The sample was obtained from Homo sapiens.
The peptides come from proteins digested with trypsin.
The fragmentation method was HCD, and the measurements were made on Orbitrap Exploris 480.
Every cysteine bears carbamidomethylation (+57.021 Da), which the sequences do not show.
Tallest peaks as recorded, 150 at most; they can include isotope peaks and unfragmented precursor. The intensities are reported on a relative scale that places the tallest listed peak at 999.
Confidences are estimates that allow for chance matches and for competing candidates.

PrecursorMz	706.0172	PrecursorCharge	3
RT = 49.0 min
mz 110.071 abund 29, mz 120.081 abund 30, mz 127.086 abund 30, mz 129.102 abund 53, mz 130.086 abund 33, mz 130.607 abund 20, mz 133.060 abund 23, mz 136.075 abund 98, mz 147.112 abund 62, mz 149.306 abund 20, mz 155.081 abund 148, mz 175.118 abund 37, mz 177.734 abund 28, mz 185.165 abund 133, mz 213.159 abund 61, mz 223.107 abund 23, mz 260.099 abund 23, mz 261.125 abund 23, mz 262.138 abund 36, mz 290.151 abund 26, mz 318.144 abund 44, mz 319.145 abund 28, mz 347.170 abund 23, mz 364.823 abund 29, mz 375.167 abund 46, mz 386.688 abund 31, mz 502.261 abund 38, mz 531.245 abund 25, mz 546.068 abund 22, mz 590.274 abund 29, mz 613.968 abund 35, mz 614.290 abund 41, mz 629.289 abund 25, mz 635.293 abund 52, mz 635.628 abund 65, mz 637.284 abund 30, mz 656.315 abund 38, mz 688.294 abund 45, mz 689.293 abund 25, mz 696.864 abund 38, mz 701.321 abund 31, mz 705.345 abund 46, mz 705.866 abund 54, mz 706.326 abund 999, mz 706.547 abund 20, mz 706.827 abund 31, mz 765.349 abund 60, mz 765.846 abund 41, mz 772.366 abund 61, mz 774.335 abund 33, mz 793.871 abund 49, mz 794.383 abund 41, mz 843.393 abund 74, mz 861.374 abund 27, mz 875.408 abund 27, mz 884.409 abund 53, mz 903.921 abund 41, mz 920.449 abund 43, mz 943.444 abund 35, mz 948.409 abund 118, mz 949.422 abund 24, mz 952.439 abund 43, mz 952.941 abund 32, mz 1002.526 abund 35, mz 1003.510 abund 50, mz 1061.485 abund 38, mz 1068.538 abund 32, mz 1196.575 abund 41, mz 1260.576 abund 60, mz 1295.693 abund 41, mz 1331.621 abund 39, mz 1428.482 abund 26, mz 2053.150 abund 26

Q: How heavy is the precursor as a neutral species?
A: With 1.00728 as the proton mass, (m/z − 1.00728) × 3 = 2115.030 Da.

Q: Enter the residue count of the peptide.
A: 21 residues long.

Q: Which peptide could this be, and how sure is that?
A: IVPGYGPTAGAAISSHM[+15.9949]DIDK
Chance of being right: 99%
Lower-ranked matches: none close

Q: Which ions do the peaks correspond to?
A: {"147.11": "y1", "262.14": "y2", "637.28": "y5", "774.34": "y6", "861.37": "y7", "948.41": "y8", "1061.49": "y9", "531.25": "y9++", "1260.58": "y12", "1331.62": "y13", "765.35": "y15++", "793.87": "y16++", "875.41": "y17++", "903.92": "y18++", "952.44": "y19++", "635.29": "y19+++", "213.16": "b2", "129.10": "y1-H2O", "130.09": "y1-NH3", "884.41": "y8-CH4SO", "920.45": "y19-CH4SO++", "943.44": "y19-H2O++", "185.17": "a2", "318.14": "PGY internal", "375.17": "PGYG internal", "110.07": "imm(H)", "136.08": "imm(Y)", "635.63": "y19+++ M+1", "765.85": "y15++ M+1", "952.94": "y19++ M+1"}